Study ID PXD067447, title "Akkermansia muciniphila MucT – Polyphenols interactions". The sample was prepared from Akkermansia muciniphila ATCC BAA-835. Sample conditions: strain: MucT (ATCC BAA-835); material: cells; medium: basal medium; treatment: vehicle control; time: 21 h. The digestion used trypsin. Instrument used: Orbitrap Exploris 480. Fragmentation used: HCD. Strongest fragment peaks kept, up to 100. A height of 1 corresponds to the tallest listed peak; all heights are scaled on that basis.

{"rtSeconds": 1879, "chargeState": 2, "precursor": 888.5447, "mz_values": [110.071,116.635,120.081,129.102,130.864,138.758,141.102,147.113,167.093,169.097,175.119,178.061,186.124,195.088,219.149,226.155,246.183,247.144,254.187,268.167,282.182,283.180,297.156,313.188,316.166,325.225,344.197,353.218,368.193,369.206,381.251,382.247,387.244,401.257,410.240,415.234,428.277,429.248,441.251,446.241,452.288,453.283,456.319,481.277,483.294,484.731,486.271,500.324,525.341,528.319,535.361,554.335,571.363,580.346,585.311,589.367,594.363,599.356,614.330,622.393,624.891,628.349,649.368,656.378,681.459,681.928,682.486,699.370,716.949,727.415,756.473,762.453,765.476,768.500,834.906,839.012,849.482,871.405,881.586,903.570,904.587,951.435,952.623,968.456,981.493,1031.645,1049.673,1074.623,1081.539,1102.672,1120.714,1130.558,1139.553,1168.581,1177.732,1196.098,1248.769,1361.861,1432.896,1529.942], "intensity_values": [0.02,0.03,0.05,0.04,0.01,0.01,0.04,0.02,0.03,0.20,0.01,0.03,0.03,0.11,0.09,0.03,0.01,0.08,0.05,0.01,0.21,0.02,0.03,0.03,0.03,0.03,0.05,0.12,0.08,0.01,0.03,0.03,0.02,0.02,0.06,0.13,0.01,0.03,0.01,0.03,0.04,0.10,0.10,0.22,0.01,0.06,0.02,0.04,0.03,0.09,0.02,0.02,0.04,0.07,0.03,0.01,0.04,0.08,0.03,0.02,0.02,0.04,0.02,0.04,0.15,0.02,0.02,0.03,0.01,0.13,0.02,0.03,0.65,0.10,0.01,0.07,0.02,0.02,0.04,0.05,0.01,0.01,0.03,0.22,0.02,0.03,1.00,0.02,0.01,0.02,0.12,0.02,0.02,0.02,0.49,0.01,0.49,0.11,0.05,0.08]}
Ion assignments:
imm(F): 120.081
y1-H2O: 129.102
int PA-CO: 141.102
y1: 147.113
int PA: 169.097
a2: 219.149
int PK: 226.155
y2: 246.183
b2: 247.144
int PAI: 282.182
int AGAP: 297.156
int SPK: 313.188
int FPA: 316.166
b3: 344.197
int PAIA: 353.218
int SPKP: 410.240
b4: 415.234
int FPAI: 429.248
y4: 456.319
int PAIAGA: 481.277
a5: 500.324
y10^2+: 525.341
b5: 528.319
int PKPLV: 535.361
a6: 571.363
y12^2+: 589.367
int PALSPK: 594.363
b6: 599.356
y13^2+: 624.891
b7: 656.378
y15^2+: 716.949
b8: 727.415
y16-H2O^2+: 756.473
y16^2+: 765.476
y7: 768.500
y17^2+: 839.012
y8: 881.586
y9: 952.623
y10: 1049.673
y11: 1120.714
y12: 1177.732
y13: 1248.769
y14: 1361.861
y15: 1432.896
y16: 1529.942
Putative peptide: VFPAIAGAPALSPKPLVK
Assignment confidence: almost certain, 99%
Modified residues: none | Calculated monoisotopic mass: 1775.0709 Da | Explained intensity: 74% | Protein match: Hyalurononglucosaminidase (Amuc_0052, B2ULA9) | Residues: 578-595 | Species: Akkermansia muciniphila
Apparently also in the isolation window: GHPGKLSEEMMRAMLKPDFSAASLPGDNPGANAR (4+, m/z 888.93): y1 175.119, b2 195.088, y6 585.311, y9 871.405, y10 968.456, y11 1081.539